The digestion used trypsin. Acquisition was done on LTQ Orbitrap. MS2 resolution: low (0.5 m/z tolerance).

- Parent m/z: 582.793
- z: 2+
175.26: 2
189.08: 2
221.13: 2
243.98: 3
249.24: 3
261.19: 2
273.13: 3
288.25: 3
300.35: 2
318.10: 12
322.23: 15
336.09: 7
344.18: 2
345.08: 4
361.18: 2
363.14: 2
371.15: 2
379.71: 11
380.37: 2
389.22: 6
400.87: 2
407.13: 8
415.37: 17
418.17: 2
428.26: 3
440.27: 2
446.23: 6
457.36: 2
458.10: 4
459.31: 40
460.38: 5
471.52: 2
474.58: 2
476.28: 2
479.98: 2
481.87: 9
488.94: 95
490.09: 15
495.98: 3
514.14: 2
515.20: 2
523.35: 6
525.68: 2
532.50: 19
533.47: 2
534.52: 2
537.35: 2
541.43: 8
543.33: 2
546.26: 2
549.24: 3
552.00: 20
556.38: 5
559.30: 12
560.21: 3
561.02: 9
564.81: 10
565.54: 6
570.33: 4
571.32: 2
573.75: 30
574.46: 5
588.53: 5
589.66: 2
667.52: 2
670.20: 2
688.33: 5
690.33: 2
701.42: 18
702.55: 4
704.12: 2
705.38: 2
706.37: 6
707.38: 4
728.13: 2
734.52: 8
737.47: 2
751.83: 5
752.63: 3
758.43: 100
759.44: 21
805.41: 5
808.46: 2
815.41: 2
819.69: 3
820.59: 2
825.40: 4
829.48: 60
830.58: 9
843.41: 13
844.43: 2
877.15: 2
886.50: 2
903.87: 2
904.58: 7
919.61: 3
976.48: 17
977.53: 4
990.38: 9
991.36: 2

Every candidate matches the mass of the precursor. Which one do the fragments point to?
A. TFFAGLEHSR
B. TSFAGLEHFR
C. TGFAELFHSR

B

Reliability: 0.99
Fragment annotation: b2 at 189.08 | b3-H2O at 318.10 | y2 at 322.23 | y6²⁺ at 379.71 | b4-H2O at 389.22 | b4 at 407.13 | y7²⁺ at 415.37 | b5-H2O at 446.23 | y3 at 459.31 | y3+i at 460.38 | y8²⁺ at 488.94 | y9²⁺ at 532.50 | b6-H2O at 559.30 | b6-H2O+i at 560.21 | y4-H2O at 570.33 | prec-H2O²⁺ at 573.75 | b7-H2O at 688.33 | y5 at 701.42 | y5+i at 702.55 | b7 at 706.37 | b7+i at 707.38 | y6 at 758.43 | y6+i at 759.44 | b8-H2O at 825.40 | y7 at 829.48 | y7+i at 830.58 | b8 at 843.41 | b8+i at 844.43 | y8 at 976.48 | y8+i at 977.53 | b9 at 990.38 | b9+i at 991.36